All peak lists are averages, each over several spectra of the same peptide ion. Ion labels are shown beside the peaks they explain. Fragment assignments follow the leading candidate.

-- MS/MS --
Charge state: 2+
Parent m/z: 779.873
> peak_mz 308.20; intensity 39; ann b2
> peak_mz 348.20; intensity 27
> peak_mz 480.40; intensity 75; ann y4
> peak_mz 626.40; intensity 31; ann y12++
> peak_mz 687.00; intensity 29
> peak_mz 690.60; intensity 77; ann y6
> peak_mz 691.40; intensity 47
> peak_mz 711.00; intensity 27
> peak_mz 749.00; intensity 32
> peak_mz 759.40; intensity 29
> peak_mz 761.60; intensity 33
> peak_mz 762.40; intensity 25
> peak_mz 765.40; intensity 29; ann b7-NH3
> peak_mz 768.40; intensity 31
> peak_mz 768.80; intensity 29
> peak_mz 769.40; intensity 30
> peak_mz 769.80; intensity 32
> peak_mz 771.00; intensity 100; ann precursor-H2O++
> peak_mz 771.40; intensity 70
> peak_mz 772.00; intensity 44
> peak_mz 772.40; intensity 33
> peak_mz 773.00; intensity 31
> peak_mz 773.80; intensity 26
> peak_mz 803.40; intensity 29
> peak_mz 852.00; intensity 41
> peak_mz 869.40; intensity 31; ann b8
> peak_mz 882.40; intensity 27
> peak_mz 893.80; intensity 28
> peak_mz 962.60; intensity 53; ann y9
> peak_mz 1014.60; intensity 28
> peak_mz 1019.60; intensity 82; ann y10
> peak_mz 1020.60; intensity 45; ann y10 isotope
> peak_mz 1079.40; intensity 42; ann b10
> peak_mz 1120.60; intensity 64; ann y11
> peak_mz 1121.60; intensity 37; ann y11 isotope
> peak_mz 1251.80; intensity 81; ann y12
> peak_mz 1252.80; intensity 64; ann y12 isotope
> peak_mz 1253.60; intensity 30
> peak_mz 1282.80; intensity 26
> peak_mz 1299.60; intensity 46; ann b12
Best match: FC(cam)MTGGQSPIGYLK (near certain, 99%)
Modified residues: carbamidomethylation on C2
Molecular formula: C69H107N17O20S2
Calculated monoisotopic mass: 1557.7320 Da
Share of listed intensity explained: 53%
Backbone bonds with an ion: 7 of 13
Order not fixed by the main ion series: F1-C2, G6-S8, P9-I10, G11-Y12, L13-K14

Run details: The specimen is from Danio rerio. Precursors were fragmented using CID. The fragment scans are low resolution (about ±0.5 m/z).